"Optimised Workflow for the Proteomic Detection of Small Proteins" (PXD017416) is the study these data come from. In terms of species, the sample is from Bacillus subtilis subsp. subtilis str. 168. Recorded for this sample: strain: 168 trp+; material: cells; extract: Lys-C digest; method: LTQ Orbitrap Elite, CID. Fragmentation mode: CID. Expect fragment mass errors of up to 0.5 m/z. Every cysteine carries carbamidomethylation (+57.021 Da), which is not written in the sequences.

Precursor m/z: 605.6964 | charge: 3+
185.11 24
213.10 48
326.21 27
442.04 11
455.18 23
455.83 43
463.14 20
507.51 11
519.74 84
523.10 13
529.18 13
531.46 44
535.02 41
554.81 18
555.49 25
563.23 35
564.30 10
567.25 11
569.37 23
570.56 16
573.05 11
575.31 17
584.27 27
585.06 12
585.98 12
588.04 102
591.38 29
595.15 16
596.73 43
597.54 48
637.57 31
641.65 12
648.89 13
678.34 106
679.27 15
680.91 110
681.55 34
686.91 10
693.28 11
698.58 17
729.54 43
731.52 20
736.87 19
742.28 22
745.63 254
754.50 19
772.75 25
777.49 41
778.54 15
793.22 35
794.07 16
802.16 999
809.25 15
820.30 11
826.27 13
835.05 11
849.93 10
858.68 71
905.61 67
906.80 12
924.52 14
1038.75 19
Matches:
1. VLLESVLRQVDGFVIK	high, 99%
PTMs: none; Chemical formula: C84H143N21O23; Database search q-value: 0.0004; Species: Bacillus subtilis; Precursor neutral mass: 1814.067 Da; Residues the ladder does not order: G12-K16
Matched peaks:
185.11 24 a2
213.10 48 b2
326.21 27 b3
442.04 11 unassigned
455.18 23 b4
455.83 43 b8(2+)
463.14 20 unassigned
507.51 11 unassigned
519.74 84 b9(2+)
523.10 13 unassigned
529.18 13 unassigned
531.46 44 y9(2+)
535.02 41 unassigned
554.81 18 unassigned
555.49 25 unassigned
563.23 35 y5
564.30 10 y5+i
567.25 11 unassigned
569.37 23 b10(2+)
570.56 16 unassigned
573.05 11 unassigned
575.31 17 unassigned
584.27 27 unassigned
585.06 12 unassigned
585.98 12 unassigned
588.04 102 y10(2+)
591.38 29 unassigned
595.15 16 unassigned
596.73 43 unassigned
597.54 48 unassigned
637.57 31 y11(2+)
641.65 12 unassigned
648.89 13 unassigned
678.34 106 y6
679.27 15 y6+i
680.91 110 y12(2+)
681.55 34 unassigned
686.91 10 unassigned
693.28 11 unassigned
698.58 17 unassigned
729.54 43 unassigned
731.52 20 unassigned
736.87 19 unassigned
742.28 22 unassigned
745.63 254 y13(2+)
754.50 19 unassigned
772.75 25 unassigned
777.49 41 y7
778.54 15 y7+i
793.22 35 unassigned
794.07 16 unassigned
802.16 999 y14(2+)
809.25 15 unassigned
820.30 11 unassigned
826.27 13 unassigned
835.05 11 unassigned
849.93 10 unassigned
858.68 71 y15(2+)
905.61 67 y8
906.80 12 y8+i
924.52 14 unassigned
1038.75 19 unassigned